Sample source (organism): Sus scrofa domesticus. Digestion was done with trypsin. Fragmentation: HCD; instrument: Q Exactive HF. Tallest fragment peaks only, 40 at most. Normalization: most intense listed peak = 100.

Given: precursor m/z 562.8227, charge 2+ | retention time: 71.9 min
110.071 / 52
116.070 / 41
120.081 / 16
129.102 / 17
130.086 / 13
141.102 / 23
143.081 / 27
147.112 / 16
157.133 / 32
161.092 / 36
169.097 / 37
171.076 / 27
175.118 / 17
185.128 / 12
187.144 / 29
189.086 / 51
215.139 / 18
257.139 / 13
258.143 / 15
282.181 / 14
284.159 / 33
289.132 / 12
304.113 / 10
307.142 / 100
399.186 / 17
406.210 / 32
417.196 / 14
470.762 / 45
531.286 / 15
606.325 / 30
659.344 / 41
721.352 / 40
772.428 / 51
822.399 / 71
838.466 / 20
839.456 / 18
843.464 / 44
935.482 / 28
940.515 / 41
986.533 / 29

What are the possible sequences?
ALPALQEQVR
Chance of being right: 99%

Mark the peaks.
157.133 a2
175.118 y1
185.128 b2
282.181 b3
470.762 y8 2+
531.286 y4
659.344 y5
772.428 y6
843.464 y7
940.515 y8
Probable co-eluting peptide: STLTDSLVC[+57.0215]K, 2+, precursor 562.28. Ions: y1 147.112, b2 189.086, y2 307.142, y3 406.210, y5 606.325, y6 721.352, y7 822.399, y8 935.482